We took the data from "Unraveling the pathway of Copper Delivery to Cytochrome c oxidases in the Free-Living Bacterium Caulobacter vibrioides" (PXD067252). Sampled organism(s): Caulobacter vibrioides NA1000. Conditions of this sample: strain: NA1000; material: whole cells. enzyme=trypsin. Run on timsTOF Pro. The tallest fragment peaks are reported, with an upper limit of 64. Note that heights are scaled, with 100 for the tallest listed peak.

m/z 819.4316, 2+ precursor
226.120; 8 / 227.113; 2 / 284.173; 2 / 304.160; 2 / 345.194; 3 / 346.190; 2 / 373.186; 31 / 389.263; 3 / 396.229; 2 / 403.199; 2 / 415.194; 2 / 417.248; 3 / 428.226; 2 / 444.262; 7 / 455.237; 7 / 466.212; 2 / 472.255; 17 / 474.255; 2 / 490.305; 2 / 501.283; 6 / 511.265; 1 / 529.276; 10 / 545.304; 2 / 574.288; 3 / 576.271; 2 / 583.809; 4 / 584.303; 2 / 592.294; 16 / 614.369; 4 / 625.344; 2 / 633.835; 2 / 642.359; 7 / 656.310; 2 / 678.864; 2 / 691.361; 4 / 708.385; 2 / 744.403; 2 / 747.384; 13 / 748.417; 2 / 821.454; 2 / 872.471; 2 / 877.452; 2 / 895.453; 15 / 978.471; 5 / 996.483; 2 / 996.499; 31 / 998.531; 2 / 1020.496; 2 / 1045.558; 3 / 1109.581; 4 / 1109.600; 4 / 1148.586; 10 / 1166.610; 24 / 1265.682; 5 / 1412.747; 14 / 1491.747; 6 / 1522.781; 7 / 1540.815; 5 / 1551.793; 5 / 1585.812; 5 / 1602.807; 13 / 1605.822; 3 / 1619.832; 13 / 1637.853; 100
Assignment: PQFVGLTFGVHNGHK
P(correct): 99%
Could also be: none in contention
Modified residues: none; Error: +0.8 ppm; Intensity explained: 76%; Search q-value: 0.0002; Protein: Small ribosomal subunit protein uS19 (rpsS, B8H4D8); Neutral mass: 1636.849 Da; Peptide ends: one end was not made by the enzyme; Order taken from the database: F8-G9, N12-G13
Explained peaks: 226.120: b2; 284.173: y2; 345.194: a3; 373.186: b3; 417.248: FVGL internal; 444.262: a4; 455.237: y4; 472.255: b4; 501.283: a5; 511.265: b5-H2O; 529.276: b5; 583.809: y11++; 592.294: y5; 614.369: a6; 625.344: b6-NH3; 642.359: b6; 691.361: y6; 872.471: b8-H2O; 895.453: y8; 996.499: y9; 1109.581: y10; 1148.586: y11-H2O; 1166.610: y11; 1265.682: y12; 1412.747: y13; 1491.747: b14; 1522.781: y14-H2O; 1540.815: y14; 1637.853: precursor